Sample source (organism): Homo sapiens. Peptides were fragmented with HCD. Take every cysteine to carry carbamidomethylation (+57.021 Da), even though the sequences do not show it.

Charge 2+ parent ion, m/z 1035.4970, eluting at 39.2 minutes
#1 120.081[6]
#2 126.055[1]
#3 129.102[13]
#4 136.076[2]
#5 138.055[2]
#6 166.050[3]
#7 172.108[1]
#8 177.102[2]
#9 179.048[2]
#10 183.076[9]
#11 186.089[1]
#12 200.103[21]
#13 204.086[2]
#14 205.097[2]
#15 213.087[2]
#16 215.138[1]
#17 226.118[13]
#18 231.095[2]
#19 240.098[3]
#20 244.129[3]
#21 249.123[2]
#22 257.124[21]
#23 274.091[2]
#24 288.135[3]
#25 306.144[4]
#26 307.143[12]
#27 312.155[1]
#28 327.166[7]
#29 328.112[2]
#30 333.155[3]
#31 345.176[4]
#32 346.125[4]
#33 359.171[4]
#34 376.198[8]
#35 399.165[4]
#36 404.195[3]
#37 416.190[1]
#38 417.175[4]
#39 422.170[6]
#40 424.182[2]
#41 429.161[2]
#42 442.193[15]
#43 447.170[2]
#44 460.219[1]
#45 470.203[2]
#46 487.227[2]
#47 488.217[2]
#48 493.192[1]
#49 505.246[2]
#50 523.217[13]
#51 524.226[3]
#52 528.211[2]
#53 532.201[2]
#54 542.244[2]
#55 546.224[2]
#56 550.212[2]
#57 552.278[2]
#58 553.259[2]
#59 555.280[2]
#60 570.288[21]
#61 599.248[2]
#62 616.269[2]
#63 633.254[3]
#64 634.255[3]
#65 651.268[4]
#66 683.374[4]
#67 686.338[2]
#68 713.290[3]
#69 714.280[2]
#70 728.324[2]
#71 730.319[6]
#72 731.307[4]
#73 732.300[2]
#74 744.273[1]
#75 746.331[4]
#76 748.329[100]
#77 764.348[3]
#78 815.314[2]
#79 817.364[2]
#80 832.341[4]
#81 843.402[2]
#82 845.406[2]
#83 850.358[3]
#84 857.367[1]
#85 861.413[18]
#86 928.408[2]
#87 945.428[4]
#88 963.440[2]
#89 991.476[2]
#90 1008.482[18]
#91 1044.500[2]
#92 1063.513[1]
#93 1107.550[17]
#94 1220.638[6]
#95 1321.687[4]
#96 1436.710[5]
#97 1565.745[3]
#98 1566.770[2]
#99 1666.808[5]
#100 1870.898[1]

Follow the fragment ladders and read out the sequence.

Taking the precursor at m/z 1035.4970 with its charge of 2+, we get a neutral mass of 2068.979 Da.

We read the y series from the C-terminus, starting from water plus a proton (19.018):
y1 179.048: +160.030 = C(+57.02)
y2 307.143: +128.095 = K
y3 422.170: +115.027 = D
y4 523.217: +101.047 = T
y6 748.329: +225.112 = a gap consistent with P + Q
y7 861.413: +113.084 = L/I
y8 1008.482: +147.069 = F
y9 1107.550: +99.068 = V
y10 1220.638: +113.088 = L/I
y11 1321.687: +101.049 = T
y12 1436.710: +115.023 = D
y13 1565.745: +129.035 = E
y14 1666.808: +101.063 = T
y16 1870.898: +204.090 = a gap consistent with F + G
How far from the last y ion to MH+? 199.09 = a gap consistent with A + Q

b fragments, read from the N-terminus, starting with one proton (1.007):
b2 200.103: +199.096 = a gap consistent with A + Q
b3 257.124: +57.021 = G
b4 404.195: +147.071 = F
b? 850.358: +446.163 = a stretch that the mass alone does not identify
b? 963.440: +113.082 = L/I

From these steps alone: [199.096 Da]GFTEDTLVFL[225.112 Da]TDKC. Each L may be isoleucine.

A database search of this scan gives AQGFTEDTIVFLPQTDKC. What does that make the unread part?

AQ weighs 199.096, for the gap of 199.096.
PQ weighs 225.111, for the gap of 225.112.
Whole peptide: calculated 2068.978 Da, measured 2068.979.

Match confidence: secure
Explained peaks: 748.329 [y6]; 570.288 [int PQTDK]; 200.103 [b2]; 257.124 [b3]; 861.413 [y7]; 1008.482 [y8]; 1107.550 [y9]; 442.193 [int PQTD]; 523.217 [y4]; 226.118 [int PQ]; 307.143 [y2]; 183.076 [b2-NH3]; 376.198 [a4]; 327.166 [int PQT]; 422.170 [y3]; 730.319 [y6-H2O]; 120.081 [Imm-F]; 1220.638 [y10]; 1436.710 [y12]; 1666.808 [y14]; 1321.687 [y11]; 346.125 [int TED]; 345.176 [int TDK]; 832.341 [b8-H2O]; 945.428 [b9-H2O]; 306.144 [int GFT]; 288.135 [int GFT-H2O]; 634.255 [y5-NH3]; 1565.745 [y13]; 244.129 [int DK]; 404.195 [b4]; 240.098 [b3-NH3]; 333.155 [int QGF]; 850.358 [b8]; 205.097 [int GF]; 963.440 [b9]; 843.402 [y7-H2O]; 1044.500 [b10-H2O]; 487.227 [b5-H2O]; 179.048 [y1]; 177.102 [int GF-CO]; 616.269 [b6-H2O]; 249.123 [int FT]; 447.170 [int TEDT]; 328.112 [int TED-H2O]; 488.217 [b5-NH3]; 186.089 [int QG]; 1870.898 [y16]; 172.108 [a2]; 493.192 [int FTED]; 215.138 [int TI]